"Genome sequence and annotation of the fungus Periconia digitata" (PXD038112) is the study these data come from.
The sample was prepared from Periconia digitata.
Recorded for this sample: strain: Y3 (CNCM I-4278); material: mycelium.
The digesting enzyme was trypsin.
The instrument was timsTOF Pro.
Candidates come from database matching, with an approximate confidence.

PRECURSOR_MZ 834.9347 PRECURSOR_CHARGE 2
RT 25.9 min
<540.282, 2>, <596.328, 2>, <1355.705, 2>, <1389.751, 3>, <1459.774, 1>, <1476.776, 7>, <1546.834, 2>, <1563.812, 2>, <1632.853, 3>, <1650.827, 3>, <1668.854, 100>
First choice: WKPQPVVNNGVGLSSS
Match confidence: tentative, 60%
Alternatives: other (tentative, 40%)
Precursor neutral mass: 1667.855 Da
Assigned peaks: {"b_14": 1476.776, "b_13": 1389.751, "b_15": 1563.812, "b_14-NH3": 1459.774}